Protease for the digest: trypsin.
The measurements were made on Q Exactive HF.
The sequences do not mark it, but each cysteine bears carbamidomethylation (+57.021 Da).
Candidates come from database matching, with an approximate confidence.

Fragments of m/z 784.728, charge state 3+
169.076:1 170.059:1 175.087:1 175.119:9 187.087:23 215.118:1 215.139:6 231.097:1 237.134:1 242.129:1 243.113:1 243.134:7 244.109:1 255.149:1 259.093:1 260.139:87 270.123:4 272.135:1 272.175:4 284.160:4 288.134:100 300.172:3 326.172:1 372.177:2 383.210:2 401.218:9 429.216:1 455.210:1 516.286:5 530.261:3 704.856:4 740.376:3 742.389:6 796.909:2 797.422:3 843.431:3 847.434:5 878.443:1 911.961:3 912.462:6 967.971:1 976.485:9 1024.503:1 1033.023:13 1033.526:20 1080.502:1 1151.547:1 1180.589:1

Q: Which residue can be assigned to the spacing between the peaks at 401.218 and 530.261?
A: It works out to 129.043, which fits glutamate (E) (residue mass 129.043).

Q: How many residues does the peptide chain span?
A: 20 residues in total.

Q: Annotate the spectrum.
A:
175.119	y1 +R
516.286	y4 +QVN
742.389	y6 +PE
843.431	y7 +T
704.856	y12++
740.376	y13++ +A
796.909	y14++ +L
847.434	y15++ +T
911.961	y16++ +E
976.485	y17++ +E
1033.023	y18++ +L
288.134	b2 +TW
401.218	b3 +L
530.261	b4 +E
272.135	y2-NH3
967.971	y17-NH3++
1024.503	y18-NH3++
270.123	b2-H2O
383.210	b3-H2O
260.139	a2
215.139	int TL
231.097	int ET
243.134	int LE
259.093	int EE
272.175	int WL-CO
300.172	int WL
372.177	int LEE
429.216	int WLE
912.462	y16++ isotope
1033.526	y18++ isotope

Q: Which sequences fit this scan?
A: TWLEETLAGHTNRTPEQVNR
Match confidence: confident, 99%
Other candidates: none

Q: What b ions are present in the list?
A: b2, b3 and b4.

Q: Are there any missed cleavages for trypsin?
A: 1 left uncut: after R13.

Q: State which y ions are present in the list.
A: y1, y4, y6, y7, y12, y13, y14, y15, y16, y17 and y18.

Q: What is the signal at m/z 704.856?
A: m/z 704.856 is identified as y12++, representing the last 12 residues (GHTNRTPEQVNR), charge 2+.